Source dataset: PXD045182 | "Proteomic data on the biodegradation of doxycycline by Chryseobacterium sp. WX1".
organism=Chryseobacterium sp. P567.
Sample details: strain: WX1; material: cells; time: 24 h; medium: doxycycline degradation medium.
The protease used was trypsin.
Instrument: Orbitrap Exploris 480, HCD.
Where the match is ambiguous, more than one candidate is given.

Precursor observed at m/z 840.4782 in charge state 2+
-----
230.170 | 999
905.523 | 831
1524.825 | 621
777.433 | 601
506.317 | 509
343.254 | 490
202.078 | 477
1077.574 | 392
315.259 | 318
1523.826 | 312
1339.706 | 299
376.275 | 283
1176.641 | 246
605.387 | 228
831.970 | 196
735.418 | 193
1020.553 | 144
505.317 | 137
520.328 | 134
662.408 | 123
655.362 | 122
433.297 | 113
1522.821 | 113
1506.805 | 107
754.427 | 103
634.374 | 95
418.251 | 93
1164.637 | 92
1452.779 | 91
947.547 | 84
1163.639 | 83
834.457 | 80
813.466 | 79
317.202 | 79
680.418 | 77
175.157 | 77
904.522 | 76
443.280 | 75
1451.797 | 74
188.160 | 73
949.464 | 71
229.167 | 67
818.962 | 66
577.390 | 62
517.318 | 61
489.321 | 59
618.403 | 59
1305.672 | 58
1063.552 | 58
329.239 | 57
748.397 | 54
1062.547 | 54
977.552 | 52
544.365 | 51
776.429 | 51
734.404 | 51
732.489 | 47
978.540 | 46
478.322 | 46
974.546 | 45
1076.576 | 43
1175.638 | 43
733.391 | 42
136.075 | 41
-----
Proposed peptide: (tmt)-STVSESELLEK(tmt)
Match confidence: 0.90
Chemical formula: C67[13C]8H128N14[15N]2O26 | Monoisotopic mass: 1678.9395 Da | Precursor error: +1.4 ppm | Intensity explained: 23% | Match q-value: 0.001 | Measured neutral mass: 1678.942 Da | Cleavage: one end was not made by the enzyme
Matched peaks: 230.17 = tag ion | 317.20 = b1 | 376.28 = y1 | 418.25 = b2 | 489.32 = a3 | 505.32 = y2 | 517.32 = b3 | 618.40 = y3 | 733.39 = b5 | 831.97 = parent-NH3 2+ | 947.55 = y6 | 949.46 = b7 | 1062.55 = b8 | 1063.55 = b8 isotope | 1163.64 = y8 | 1164.64 = y8 isotope | 1175.64 = b9